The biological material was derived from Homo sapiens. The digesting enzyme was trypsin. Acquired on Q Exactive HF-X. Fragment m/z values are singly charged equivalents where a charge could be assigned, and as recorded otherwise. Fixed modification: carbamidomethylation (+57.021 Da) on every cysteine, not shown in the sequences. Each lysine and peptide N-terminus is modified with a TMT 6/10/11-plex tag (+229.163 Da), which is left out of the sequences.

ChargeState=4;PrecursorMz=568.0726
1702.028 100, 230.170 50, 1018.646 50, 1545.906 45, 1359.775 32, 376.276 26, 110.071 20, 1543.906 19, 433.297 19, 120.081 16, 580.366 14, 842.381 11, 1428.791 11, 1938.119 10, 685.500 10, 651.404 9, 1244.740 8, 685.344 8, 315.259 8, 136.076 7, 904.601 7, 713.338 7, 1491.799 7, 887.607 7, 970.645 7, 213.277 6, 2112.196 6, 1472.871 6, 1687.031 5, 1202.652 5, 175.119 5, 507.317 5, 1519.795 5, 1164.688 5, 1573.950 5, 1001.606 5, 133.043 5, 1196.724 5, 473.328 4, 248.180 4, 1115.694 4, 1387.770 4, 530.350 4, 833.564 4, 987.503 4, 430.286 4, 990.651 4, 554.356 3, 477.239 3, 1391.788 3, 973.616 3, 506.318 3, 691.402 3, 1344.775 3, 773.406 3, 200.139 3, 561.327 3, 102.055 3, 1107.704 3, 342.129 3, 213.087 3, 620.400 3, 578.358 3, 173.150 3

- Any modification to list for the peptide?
  No reportable modification.

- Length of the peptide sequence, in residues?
  Peptide length = 14 residues.

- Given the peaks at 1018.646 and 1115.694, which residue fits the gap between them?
  A difference of 97.048 is observed; it matches proline (P), residue mass 97.053.

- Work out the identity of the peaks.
  - 376.28: y1
- 433.30: y2
- 580.37: y3
- 651.40: y4
- 833.56: b3
- 904.60: b4
- 1018.65: b5
- 1115.69: b6
- 1244.74: b7
- 1359.78: b8
- 1519.80: b9
- 990.65: a5
- 1491.80: a9
- 342.13: int(PED)
- 102.06: E immonium
- 120.08: F immonium
- 133.04: C(cam) immonium
- 230.17: cleaved tag

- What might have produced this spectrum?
  KVFANPEDCVAFGK
Confidence in the match: high
Alternative assignments: nothing close